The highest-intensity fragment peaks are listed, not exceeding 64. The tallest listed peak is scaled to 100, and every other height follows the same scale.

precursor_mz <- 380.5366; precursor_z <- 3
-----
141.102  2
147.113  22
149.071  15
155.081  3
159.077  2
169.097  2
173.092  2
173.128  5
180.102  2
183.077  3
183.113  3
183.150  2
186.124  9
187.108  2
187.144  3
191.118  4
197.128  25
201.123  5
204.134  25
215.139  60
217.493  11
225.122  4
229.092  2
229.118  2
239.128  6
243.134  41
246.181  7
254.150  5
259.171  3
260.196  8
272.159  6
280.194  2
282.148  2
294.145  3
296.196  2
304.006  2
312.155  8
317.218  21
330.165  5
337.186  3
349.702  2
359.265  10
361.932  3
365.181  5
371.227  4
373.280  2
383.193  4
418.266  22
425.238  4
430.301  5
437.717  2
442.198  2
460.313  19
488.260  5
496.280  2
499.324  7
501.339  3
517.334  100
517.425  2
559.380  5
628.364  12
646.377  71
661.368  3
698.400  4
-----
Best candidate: [-17.0265]-QLGTDDPGLLK (0.90)
Modifications: cyclisation to pyroglutamate on the N-terminus
Monoisotopic mass: 1138.5870 Da
Precursor mass error: +0.8 ppm
Bond coverage: 7 of 10
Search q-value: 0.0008
Protein match: Tectonin beta-propeller repeat containing 2 (TECPR2, A0AAA9TKT9)
Taxon: Bos taurus
Order not shown by the fragments: Q1-L2, D5-P7
Assigned peaks: 197.13 = a2, 147.11 = y1, 260.20 = y2, 254.15 = a3, 430.30 = y4, 365.18 = b4-H2O, 225.12 = b2, 383.19 = b4, 187.14 = y3^2, 373.28 = y3, 282.15 = b3

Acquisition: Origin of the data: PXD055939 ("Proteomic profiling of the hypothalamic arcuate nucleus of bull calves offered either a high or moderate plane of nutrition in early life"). Sample from Bos taurus. Sample details: material: hypothalamic arcuate nucleus. The protease here was trypsin. The fragmentation method was HCD, and the measurements were made on Q Exactive HF.